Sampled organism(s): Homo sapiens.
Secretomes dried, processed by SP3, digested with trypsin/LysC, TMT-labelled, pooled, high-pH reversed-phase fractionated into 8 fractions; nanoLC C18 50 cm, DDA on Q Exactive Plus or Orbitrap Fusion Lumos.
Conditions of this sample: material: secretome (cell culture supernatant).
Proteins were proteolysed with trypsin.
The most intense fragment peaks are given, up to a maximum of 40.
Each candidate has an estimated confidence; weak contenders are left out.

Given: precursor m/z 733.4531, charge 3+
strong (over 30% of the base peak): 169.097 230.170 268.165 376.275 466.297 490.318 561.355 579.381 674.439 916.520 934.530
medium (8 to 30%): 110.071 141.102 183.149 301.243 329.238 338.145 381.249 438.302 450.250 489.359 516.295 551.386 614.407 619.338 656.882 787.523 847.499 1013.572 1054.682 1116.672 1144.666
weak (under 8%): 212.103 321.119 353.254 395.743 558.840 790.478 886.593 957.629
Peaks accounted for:
mz,ion
376.275,y1 +K[TMT6plex]
490.318,y2 +N
561.355,y3 +A
674.439,y4 +L
787.523,y5 +L
886.593,y6 +V
957.629,y7 +A
1054.682,y8 +P
329.238,b1 +[TMT6plex]-V
466.297,b2 +H
579.381,b3 +L
790.478,b5 +PN
395.743,b5^2+
847.499,b6 +G
934.530,b7 +S
516.295,b8^2+ +P
1144.666,b9 +I
656.882,b11^2+ +PA
916.520,b7-18
1013.572,b8-18
301.243,a1
438.302,a2
551.386,a3
1116.672,a9
141.102,int(PA-28)
169.097,int(PA)
212.103,int(PN)
268.165,int(PAV)
381.249,int(IPAV)
110.071,imm(H)
230.170,intact tag
Putative peptide: [TMT6plex]-VHLPNGSPIPAVLLANK[TMT6plex]
Probability correct: 0.99
Could also be: n/a
Elemental formula: C96[13C]8H174N24[15N]2O25
Error: +1.0 ppm
Bond coverage: 15 of 16
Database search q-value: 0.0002
Protein match: Ras-related protein Rab-32 (RAB32, Q13637)
Organism: Homo sapiens
Measured neutral mass: 2197.337 Da